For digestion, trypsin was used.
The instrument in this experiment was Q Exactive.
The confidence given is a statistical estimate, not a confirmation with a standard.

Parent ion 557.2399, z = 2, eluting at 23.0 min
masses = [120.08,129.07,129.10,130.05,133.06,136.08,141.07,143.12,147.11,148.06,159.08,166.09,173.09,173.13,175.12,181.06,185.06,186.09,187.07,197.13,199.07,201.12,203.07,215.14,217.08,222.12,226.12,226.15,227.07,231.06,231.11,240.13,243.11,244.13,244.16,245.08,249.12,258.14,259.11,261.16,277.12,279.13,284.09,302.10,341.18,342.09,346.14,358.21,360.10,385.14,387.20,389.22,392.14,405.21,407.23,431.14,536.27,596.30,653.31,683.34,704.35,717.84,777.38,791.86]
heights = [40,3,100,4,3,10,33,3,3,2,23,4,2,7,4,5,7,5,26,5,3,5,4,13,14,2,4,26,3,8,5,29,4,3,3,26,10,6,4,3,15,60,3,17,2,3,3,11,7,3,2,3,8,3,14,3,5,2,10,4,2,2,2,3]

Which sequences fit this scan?
ADDEFEKPY
Estimated confidence: 99%
Also possible: none

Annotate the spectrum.
120.08 (imm F), 136.08 (imm Y), 159.08 (a2), 187.07 (b2), 279.13 (y2), 284.09 (b3-H2O), 302.10 (b3), 342.09 (internal DDE-H2O), 360.10 (internal DDE), 387.20 (internal FEK-H2O), 389.22 (y3-H2O), 392.14 (internal DEF), 405.21 (internal FEK), 407.23 (y3), 431.14 (b4), 536.27 (y4), 683.34 (y5)